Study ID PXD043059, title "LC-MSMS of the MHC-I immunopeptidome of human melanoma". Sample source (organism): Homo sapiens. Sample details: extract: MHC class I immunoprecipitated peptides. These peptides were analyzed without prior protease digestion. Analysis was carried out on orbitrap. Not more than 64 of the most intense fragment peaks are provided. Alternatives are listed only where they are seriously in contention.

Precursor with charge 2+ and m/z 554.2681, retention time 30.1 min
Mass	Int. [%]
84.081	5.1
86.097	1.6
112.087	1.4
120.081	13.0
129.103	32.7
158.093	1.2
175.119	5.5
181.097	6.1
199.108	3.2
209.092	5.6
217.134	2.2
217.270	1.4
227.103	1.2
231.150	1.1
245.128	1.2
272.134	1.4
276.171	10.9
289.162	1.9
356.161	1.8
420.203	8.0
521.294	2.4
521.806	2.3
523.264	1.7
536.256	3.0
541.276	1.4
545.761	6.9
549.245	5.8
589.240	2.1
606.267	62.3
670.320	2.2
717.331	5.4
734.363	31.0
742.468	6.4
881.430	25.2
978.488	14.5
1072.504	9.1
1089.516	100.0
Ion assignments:
y1 +R: 175.119
y2 +N: 289.162
y3 +M: 420.203
y4 +E: 549.245
y5 +G: 606.267
y6 +K: 734.363
y7 +F: 881.430
y8 +P: 978.488
b2 +EP: 227.103
y1-NH3: 158.093
y2-NH3: 272.134
y5-NH3: 589.240
y6-NH3: 717.331
b2-H2O: 209.092
b3-H2O: 356.161
b5-H2O: 541.276
b6-H2O: 670.320
a2: 199.108
internal PF-CO: 217.134
internal PF: 245.128
internal FK: 276.171
imm. K-NH3: 84.081
imm. R-NH3: 112.087
imm. F: 120.081
Match: EPFKGEMNR
Estimated confidence: very high
Close rivals: none in contention
PTMs: none
Elemental formula: C47H74N14O15S
Mass error: +3.4 ppm
Bond coverage: 8 of 8
Precursor neutral mass: 1106.522 Da